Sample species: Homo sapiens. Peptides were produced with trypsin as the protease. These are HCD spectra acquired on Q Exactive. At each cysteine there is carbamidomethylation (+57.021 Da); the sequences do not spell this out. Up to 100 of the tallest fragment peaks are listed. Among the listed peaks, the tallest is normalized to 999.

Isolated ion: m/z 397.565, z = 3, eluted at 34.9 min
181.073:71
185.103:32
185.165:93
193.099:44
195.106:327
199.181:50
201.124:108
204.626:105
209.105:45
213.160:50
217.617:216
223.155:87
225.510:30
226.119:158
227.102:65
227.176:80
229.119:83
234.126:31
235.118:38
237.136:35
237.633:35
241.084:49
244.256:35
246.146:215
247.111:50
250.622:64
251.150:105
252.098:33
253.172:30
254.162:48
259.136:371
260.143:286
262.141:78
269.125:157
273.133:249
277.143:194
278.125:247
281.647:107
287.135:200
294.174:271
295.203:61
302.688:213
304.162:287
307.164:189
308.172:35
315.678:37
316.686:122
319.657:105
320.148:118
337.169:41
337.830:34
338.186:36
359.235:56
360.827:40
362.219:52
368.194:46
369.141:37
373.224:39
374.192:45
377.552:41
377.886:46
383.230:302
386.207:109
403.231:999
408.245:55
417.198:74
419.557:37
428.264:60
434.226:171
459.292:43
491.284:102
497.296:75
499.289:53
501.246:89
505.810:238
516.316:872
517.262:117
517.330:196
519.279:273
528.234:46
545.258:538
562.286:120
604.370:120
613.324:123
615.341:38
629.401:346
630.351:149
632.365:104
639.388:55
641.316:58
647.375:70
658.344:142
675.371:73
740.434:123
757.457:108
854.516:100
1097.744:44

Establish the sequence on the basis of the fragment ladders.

Precursor neutral mass is 1189.673 Da (m/z 397.565, charge state 3+).

Reading from the C-terminal end, the y series starts at water plus a proton (19.018):
y2 304.162: +285.144 = a gap, perhaps E + R, or V + W
y3 403.231: +99.069 = V
y4 516.316: +113.085 = L/I
y5 629.401: +113.085 = L/I
y6 757.457: +128.056 = Q
y7 854.516: +97.059 = P
What is left from the last y ion to MH+: 336.16 = an unassigned stretch

b ladder from the N-terminus, baseline proton = 1.007:
b1 181.073: +180.066 = H with the terminal +43.01
b2 337.169: +156.096 = R
b3 434.226: +97.057 = P
b4 562.286: +128.060 = Q
b5 675.371: +113.085 = L/I

These singly charged ions give only part of the sequence: (carb)-HRPQLLV[285.144]. I and L are not distinguished.

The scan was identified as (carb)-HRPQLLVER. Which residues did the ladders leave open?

The gap of 285.144 is ER, calculated 285.144.
Its calculated mass is 1189.668 Da, and the precursor gives 1189.673.

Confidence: strong
Fragment annotation: y3 (403.23); y4 (516.32); b4-NH3 (545.26); y5 (629.40); y2 (304.16); b4-NH3^2 (273.13); y8^2 (505.81); b3^2 (217.62); y2-NH3 (287.14); b3 (434.23); int. PQ (226.12); b5-NH3 (658.34); y6-NH3 (740.43); b4 (562.29); b2-NH3 (320.15); y3-NH3 (386.21); y6 (757.46); int. VE-CO (201.12); b4^2 (281.65); y7 (854.52); int. LV-CO (185.17); int. VE (229.12); int. LL (227.18); y8-NH3^2 (497.30); b3-NH3 (417.20); b5 (675.37); b1 (181.07); a5 (647.38); y4-NH3 (499.29); int. LV (213.16); int. LL-CO (199.18); int. RP (254.16); b3-NH3^2 (209.11); b2 (337.17); b5^2 (338.19)